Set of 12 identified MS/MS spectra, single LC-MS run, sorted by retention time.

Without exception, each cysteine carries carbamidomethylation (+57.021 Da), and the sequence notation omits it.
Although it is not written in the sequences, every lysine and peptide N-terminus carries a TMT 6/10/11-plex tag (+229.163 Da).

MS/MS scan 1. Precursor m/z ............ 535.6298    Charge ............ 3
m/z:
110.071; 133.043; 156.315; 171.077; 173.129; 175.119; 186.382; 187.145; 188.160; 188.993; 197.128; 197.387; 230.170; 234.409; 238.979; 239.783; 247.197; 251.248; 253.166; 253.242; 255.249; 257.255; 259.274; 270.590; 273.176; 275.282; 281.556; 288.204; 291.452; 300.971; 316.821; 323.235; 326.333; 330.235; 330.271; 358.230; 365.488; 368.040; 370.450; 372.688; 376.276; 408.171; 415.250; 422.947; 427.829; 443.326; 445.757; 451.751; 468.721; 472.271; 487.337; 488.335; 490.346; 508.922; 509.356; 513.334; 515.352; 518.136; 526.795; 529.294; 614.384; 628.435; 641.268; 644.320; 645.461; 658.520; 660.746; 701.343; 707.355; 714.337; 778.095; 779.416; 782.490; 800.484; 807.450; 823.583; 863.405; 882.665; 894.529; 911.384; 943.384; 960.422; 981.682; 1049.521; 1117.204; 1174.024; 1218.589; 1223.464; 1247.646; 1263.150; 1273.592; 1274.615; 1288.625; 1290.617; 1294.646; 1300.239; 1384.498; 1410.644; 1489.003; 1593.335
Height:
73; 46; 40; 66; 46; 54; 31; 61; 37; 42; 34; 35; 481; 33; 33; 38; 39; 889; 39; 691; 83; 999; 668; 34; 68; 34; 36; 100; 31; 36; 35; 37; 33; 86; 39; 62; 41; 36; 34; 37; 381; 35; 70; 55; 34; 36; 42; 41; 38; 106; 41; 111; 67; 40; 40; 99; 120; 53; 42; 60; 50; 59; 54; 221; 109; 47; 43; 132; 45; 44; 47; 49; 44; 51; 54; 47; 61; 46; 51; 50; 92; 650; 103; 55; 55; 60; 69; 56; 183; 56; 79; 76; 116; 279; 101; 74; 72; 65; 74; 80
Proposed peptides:
#1 QGGGDGSGDIRK (very high, 99%)
Formula: C60[13C]8H115N19[15N]2O23
Monoisotopic mass: 1603.8684 Da
Matched peaks:
230.170: intact tag
323.235: y3²⁺
330.235: a1
358.230: b1
376.276: y1
415.250: b2
472.271: b3
515.352: y2-NH3
529.294: b4
628.435: y3-NH3
644.320: b5
645.461: y3
701.343: b6
800.484: y5-NH3
960.422: b9
1247.646: y11

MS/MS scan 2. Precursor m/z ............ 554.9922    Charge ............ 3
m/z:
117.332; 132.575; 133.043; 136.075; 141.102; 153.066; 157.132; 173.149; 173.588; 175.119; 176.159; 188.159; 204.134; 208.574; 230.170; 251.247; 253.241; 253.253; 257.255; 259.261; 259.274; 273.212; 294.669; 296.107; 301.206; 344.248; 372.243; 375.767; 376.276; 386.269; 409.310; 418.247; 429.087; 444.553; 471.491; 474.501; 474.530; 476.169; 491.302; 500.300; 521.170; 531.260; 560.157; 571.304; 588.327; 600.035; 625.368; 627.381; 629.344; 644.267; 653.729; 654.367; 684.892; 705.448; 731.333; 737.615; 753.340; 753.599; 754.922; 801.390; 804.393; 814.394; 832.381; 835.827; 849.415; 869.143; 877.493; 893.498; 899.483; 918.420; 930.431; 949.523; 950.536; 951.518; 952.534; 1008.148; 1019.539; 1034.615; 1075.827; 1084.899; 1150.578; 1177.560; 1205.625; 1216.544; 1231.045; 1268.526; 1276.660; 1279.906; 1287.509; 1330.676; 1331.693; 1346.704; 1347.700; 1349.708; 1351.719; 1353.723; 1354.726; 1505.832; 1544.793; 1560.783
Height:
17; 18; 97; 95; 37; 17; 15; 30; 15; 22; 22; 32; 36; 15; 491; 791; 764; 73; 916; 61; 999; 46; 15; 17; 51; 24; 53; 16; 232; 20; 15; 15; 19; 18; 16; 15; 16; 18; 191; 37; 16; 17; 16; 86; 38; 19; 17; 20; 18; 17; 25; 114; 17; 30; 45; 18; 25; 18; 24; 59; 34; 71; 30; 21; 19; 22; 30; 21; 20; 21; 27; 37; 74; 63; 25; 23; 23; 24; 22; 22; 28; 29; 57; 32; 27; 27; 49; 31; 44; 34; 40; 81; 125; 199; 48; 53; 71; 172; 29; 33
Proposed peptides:
#1 AAQEGDEKK (high, 90%)
Formula: C63[13C]12H126N15[15N]3O23
Monoisotopic mass: 1661.9557 Da
Matched peaks:
230.170: intact tag
273.212: a1
301.206: b1
344.248: a2
372.243: b2
376.276: y1
500.300: b3
629.344: b4
801.390: b6
930.431: b7
1034.615: y5

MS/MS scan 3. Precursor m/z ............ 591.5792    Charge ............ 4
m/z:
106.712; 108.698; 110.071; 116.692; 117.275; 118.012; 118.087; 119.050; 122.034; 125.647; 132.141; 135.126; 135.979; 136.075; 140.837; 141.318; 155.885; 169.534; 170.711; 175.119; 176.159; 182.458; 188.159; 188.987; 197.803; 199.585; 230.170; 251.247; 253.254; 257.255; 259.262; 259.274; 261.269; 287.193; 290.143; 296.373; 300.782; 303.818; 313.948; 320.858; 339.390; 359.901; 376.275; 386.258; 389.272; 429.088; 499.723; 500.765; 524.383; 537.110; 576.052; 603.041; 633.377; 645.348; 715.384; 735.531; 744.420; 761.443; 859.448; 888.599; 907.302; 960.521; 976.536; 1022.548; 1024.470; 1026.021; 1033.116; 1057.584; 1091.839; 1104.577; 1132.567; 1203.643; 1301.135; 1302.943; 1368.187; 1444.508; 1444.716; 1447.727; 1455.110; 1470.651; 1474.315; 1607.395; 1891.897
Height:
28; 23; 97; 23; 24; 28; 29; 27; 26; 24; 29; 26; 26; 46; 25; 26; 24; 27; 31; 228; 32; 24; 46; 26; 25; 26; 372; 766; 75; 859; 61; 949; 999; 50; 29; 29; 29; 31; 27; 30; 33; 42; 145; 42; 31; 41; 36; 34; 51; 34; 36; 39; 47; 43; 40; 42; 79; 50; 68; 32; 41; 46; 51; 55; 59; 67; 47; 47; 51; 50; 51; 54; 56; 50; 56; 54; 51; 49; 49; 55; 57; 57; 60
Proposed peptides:
#1 GVKEQCEVVDNKDR (high, 90%)
Formula: C91[13C]12H174N25[15N]3O32S
Monoisotopic mass: 2362.2883 Da
Matched peaks:
175.119: y1
230.170: intact tag
287.193: b1
290.143: y2
386.258: b2
645.348: b7²⁺
744.420: b9²⁺
761.443: y4
859.448: y5-NH3
1057.584: y7-NH3
1203.643: y8

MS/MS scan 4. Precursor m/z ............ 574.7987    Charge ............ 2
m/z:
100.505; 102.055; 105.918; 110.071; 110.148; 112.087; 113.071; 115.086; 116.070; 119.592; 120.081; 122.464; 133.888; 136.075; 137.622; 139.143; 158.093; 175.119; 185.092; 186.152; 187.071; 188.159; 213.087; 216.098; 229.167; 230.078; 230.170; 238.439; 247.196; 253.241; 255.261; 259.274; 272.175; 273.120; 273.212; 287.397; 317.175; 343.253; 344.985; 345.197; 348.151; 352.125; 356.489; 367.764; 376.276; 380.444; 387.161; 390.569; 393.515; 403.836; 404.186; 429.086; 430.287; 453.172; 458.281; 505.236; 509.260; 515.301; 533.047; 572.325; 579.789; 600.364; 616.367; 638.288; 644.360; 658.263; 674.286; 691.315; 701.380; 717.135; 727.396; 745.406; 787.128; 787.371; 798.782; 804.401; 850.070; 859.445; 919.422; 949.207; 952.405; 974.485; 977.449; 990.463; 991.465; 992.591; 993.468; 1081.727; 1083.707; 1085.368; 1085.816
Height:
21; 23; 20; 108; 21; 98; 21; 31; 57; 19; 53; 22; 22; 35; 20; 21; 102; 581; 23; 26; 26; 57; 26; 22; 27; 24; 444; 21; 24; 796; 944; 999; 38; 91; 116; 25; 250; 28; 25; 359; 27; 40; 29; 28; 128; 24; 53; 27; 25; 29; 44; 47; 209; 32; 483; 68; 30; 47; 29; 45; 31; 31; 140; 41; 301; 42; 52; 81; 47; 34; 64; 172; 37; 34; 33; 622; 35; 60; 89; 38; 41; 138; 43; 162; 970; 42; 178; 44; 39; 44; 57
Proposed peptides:
#1 DLWTNDR (very high, 98%)
Formula: C47[13C]4H78N13[15N]O16
Monoisotopic mass: 1147.5825 Da
Protein: Uncharacterized protein (MGAL_10B063965, A0A8B6E9W8)
Species: Mytilus galloprovincialis
Matched peaks:
112.087: immonium R-NH3
158.093: y1-NH3
175.119: y1
230.170: intact tag
273.120: y2-NH3
345.197: b1
387.161: y3-NH3
404.186: y3
430.287: a2
458.281: b2
505.236: y4
616.367: a3
644.360: b3
674.286: y5-NH3
691.315: y5
727.396: b4-H2O
745.406: b4
787.371: y6-NH3
804.401: y6
859.445: b5
974.485: b6

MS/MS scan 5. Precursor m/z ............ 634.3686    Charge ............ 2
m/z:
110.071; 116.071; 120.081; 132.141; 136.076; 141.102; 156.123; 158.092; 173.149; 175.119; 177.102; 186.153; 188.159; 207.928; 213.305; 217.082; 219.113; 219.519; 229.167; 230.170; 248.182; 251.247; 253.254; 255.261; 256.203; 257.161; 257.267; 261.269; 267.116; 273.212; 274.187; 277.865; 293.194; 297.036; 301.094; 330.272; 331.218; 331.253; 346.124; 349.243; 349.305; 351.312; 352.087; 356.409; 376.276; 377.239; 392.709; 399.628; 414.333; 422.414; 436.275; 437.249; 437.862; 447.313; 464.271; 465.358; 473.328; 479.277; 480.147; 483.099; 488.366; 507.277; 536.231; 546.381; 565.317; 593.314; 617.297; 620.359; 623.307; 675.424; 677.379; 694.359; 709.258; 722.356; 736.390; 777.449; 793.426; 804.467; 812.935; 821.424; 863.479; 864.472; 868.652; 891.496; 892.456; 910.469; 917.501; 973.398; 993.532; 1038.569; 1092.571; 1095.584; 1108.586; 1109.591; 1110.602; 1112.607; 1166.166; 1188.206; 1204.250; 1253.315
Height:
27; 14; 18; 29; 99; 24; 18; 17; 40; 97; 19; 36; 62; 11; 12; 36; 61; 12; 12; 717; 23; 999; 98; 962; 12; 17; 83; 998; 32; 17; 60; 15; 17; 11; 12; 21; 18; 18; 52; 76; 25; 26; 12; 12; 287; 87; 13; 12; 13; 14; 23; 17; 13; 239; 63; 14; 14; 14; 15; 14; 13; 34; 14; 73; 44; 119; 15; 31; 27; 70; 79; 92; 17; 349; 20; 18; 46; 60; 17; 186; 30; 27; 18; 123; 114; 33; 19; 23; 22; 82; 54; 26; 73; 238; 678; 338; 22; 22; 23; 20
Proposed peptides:
#1 FSEEVAK (very high, 99%)
Formula: C52[13C]8H96N10[15N]2O17
Monoisotopic mass: 1266.7225 Da
Protein: Dynein heavy chain, axonemal (MGAL_10B063050, A0A8B6DPS1)
Species: Mytilus galloprovincialis
Matched peaks:
120.081: immonium F
230.170: intact tag
346.124: SEE internal
349.243: a1
376.276: y1
377.239: b1
436.275: a2
437.249: y6-H2O²⁺
447.313: y2
464.271: b2
546.381: y3
565.317: a3
593.314: b3
675.424: y4
694.359: a4
722.356: b4
793.426: a5
804.467: y5
821.424: b5
864.472: a6
891.496: y6
892.456: b6

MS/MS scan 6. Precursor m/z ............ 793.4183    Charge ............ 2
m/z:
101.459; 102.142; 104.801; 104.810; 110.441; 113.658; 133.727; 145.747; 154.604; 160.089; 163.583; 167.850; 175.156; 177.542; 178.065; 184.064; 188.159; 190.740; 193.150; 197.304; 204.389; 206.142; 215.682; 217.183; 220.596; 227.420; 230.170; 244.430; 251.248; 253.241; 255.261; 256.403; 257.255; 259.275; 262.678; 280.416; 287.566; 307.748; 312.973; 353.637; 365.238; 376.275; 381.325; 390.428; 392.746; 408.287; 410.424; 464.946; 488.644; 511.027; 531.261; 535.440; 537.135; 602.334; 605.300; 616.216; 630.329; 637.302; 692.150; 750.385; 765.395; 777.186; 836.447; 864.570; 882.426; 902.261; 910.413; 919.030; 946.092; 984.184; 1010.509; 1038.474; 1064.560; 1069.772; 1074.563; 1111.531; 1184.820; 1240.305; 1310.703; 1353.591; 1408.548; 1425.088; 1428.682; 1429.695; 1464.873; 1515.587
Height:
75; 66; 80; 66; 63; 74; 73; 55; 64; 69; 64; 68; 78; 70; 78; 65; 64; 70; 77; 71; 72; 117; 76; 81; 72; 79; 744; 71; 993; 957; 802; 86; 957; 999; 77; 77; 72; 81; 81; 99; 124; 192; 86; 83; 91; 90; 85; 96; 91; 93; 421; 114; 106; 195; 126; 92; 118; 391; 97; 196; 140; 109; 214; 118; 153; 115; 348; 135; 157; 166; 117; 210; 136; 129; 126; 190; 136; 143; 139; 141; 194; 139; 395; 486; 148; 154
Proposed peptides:
#1 YEDLCQTAK (high, 90%)
Formula: C63[13C]8H114N14[15N]2O22S
Monoisotopic mass: 1584.8223 Da
Protein: Nesprin-1 (MGAL_10B088968, A0A8B6F2T3)
Species: Mytilus galloprovincialis
Matched peaks:
230.170: intact tag
365.238: a1
376.275: y1
637.302: b3
750.385: b4
836.447: y5
882.426: a5
910.413: b5
1038.474: b6
1064.560: y7

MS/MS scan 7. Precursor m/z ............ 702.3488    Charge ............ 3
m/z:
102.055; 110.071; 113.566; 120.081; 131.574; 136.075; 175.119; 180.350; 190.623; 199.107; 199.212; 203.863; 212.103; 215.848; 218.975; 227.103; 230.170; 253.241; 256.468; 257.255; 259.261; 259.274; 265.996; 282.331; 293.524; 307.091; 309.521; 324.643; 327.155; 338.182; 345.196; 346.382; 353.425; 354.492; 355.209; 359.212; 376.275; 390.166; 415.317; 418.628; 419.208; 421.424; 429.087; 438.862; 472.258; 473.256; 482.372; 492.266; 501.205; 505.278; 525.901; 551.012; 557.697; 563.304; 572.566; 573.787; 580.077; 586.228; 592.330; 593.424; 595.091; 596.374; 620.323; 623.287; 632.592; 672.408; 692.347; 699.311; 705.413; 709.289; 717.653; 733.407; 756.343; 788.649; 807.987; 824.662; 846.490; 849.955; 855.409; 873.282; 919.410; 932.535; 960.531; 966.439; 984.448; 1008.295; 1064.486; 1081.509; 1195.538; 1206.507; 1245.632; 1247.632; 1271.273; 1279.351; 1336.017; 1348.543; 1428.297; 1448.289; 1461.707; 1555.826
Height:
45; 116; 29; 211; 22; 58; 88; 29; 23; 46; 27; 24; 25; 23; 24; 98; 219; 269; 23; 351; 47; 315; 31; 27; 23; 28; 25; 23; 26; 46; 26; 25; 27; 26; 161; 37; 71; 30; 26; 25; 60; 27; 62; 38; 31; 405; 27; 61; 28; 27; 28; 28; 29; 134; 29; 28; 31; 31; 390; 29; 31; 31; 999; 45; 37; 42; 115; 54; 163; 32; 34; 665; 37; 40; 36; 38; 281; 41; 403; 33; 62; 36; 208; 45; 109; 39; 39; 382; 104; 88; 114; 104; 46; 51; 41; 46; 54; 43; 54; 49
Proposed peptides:
#1 ENFIINPEYEAHPM(+15.99)R (very high, 99%)
Formula: C91[13C]4H142N23[15N]O28S
Monoisotopic mass: 2104.0251 Da
Protein: Radial spoke head protein 4A (MGAL_10B056313, A0A8B6FT60)
Species: Mytilus galloprovincialis
Matched peaks:
102.055: immonium E
110.071: immonium H
120.081: immonium F
136.075: immonium Y
175.119: y1
230.170: intact tag
355.209: y3-CH4SO
359.212: b1
390.166: PEY internal
419.208: y3
473.256: b2
492.266: y4-CH4SO
501.205: YEAH internal
563.304: y5-CH4SO
592.330: a3
620.323: b3
692.347: y6-CH4SO
705.413: a4
733.407: b4
756.343: y6
846.490: b5
855.409: y7-CH4SO
919.410: y7
932.535: a6
960.531: b6
984.448: y8-CH4SO
1081.509: y9-CH4SO
1461.707: b10-NH3

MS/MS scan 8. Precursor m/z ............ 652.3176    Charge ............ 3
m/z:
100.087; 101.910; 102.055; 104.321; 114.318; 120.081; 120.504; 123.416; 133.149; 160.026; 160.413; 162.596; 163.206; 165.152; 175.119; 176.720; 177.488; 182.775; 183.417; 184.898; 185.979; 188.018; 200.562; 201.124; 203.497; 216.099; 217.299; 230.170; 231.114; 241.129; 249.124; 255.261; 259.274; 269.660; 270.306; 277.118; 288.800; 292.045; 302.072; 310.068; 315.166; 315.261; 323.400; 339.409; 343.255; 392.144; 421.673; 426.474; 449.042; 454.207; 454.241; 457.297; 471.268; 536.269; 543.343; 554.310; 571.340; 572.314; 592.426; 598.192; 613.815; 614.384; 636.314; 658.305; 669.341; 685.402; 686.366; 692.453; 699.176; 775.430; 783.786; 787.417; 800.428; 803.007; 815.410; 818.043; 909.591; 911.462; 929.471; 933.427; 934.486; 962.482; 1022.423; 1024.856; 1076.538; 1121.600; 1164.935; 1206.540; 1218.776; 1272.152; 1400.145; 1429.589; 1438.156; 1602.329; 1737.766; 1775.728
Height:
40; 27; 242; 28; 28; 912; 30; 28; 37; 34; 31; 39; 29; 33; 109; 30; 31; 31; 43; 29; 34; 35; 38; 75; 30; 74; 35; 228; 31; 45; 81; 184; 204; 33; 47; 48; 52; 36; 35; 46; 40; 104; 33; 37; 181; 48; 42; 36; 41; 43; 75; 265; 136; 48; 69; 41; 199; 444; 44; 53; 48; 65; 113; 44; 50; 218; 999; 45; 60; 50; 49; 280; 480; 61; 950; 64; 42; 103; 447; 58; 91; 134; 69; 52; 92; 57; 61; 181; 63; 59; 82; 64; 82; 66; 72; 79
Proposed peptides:
#1 INNDEFEDLTNVM(+15.99)R (very high, 99%)
Formula: C79[13C]4H132N21[15N]O30S
Monoisotopic mass: 1953.9305 Da
Matched peaks:
102.055: immonium E
120.081: immonium F
175.119: y1
216.099: TN internal
230.170: intact tag
249.124: EF-CO internal
277.118: EF internal
315.166: TNV internal
315.261: a1
343.255: b1
392.144: DEF internal
457.297: b2
471.268: y4-CH4SO
543.343: a3
554.310: b3-NH3
571.340: b3
572.314: y5-CH4SO
636.314: y5
669.341: b4-NH3
685.402: y6-CH4SO
686.366: b4
787.417: a5
800.428: y7-CH4SO
815.410: b5
929.471: y8-CH4SO
934.486: a6
962.482: b6
1076.538: y9-CH4SO
1206.540: b8

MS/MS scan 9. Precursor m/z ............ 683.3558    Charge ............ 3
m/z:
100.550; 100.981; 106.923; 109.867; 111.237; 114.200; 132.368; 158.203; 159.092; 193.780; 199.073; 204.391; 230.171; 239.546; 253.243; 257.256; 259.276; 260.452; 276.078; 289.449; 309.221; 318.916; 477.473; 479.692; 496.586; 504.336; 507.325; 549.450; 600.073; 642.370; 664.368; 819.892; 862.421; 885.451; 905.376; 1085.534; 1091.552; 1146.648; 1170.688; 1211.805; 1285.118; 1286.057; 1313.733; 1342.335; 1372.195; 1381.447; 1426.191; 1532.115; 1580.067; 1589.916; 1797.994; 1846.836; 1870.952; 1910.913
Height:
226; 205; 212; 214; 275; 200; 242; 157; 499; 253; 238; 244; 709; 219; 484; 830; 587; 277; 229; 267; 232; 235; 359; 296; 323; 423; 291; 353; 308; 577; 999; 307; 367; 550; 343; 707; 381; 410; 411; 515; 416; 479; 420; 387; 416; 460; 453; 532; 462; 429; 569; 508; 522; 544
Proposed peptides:
#1 DPSLQDEALWCQK (high, 90%)
Formula: C84[13C]8H144N20[15N]2O28S
Monoisotopic mass: 2047.0450 Da
Protein: Chitin-binding type-4 domain-containing protein (MGAL_10B079766, A0A8B6HPZ3)
Species: Mytilus galloprovincialis
Matched peaks:
159.092: immonium W
230.171: intact tag
504.336: y2
642.370: b4
664.368: y3
885.451: b6
1085.534: b8

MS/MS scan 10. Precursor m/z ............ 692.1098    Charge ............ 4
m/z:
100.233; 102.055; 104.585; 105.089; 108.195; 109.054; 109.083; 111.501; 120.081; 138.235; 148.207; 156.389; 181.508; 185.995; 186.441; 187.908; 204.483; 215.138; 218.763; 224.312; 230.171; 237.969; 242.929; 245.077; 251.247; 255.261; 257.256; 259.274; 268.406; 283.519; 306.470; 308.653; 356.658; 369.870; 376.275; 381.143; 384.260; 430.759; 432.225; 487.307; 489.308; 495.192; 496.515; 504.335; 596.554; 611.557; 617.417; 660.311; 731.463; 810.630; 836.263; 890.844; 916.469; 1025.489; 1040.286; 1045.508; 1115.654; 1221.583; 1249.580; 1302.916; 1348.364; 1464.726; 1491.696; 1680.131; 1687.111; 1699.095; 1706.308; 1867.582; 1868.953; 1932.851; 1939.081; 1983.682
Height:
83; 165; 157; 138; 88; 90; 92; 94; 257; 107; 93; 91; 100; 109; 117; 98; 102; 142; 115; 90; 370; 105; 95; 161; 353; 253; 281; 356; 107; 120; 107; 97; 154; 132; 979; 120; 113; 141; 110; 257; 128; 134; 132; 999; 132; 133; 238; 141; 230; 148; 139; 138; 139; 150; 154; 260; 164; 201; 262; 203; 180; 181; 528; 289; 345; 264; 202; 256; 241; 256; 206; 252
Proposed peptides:
#1 EGRPSGECFIELVDESNLQK (high, 90%)
Formula: C113[13C]8H195N29[15N]2O40S
Monoisotopic mass: 2764.4107 Da
Protein: Heterogeneous nuclear ribonucleoprotein F/H (MGAL_10B079349, A0A8B6DV60)
Species: Mytilus galloprovincialis
Matched peaks:
102.055: immonium E
120.081: immonium F
230.171: intact tag
376.275: y1
487.307: y2-NH3
504.335: y2
617.417: y3
731.463: y4
1221.583: a9
1249.580: b9
1491.696: b11

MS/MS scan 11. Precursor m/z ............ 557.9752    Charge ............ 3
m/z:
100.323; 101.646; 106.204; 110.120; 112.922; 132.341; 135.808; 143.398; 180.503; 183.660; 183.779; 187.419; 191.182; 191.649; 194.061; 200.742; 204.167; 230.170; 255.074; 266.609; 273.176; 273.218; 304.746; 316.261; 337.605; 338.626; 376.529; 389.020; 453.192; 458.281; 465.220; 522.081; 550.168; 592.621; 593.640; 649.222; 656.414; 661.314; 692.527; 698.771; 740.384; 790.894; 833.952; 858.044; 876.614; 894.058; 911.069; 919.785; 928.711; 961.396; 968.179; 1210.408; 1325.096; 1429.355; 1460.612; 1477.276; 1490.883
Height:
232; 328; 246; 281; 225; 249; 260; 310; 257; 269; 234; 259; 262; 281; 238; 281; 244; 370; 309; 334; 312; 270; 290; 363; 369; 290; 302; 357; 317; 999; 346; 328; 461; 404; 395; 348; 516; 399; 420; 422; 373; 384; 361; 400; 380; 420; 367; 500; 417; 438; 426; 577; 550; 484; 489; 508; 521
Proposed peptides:
#1 LDVVNLQEELDR (high, 90%)
Formula: C69[13C]4H123N18[15N]O25
Monoisotopic mass: 1670.9042 Da
Protein: Dynein light intermediate chain, axonemal (MGAL_10B056931, A0A8B6HSL7)
Species: Mytilus galloprovincialis
Matched peaks:
230.170: intact tag
458.281: b2
656.414: b4
661.314: y5

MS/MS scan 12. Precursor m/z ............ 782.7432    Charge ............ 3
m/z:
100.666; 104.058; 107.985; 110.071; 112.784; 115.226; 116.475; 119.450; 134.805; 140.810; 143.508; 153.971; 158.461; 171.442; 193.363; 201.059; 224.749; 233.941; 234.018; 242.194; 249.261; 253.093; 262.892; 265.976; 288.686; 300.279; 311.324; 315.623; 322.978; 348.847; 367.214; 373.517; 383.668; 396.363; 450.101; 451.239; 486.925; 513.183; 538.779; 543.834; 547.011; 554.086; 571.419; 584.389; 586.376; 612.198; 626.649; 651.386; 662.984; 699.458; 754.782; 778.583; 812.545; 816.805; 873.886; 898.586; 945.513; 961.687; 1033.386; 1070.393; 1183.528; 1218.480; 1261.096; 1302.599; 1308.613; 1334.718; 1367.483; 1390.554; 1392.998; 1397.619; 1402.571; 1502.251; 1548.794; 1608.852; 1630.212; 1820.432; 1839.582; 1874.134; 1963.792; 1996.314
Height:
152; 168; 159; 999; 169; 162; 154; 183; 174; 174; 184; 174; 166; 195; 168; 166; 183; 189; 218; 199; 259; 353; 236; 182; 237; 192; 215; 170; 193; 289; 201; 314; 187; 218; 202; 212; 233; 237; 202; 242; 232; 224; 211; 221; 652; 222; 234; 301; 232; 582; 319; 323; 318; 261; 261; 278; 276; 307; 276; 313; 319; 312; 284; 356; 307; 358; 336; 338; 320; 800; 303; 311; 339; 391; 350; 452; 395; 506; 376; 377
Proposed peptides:
#1 LAATLIHDVDSEYNVETAR (high, 90%)
Formula: C99[13C]4H165N26[15N]O35
Monoisotopic mass: 2345.2066 Da
Protein: Tripartite motif-containing protein 2/3 (MGAL_10B088142, A0A8B6EQ81)
Species: Mytilus galloprovincialis
Matched peaks:
110.071: immonium H
586.376: b4
699.458: b5
812.545: b6
1183.528: y10
1397.619: y12

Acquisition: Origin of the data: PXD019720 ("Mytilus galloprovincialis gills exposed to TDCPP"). Organism: Mytilus galloprovincialis. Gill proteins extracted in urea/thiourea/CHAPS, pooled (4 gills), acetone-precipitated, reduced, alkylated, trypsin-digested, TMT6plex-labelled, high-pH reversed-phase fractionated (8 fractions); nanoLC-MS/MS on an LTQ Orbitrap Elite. Sample conditions: run type: fraction series; material: gills; mixed conditions: control, solvent control (acetone) and TDCPP 10 µg/L at 7 and 28 days; extract: high pH reversed-phase peptide fraction; fraction: fraction 3. Proteolysis: trypsin. Mass spectrometer: LTQ Orbitrap Elite.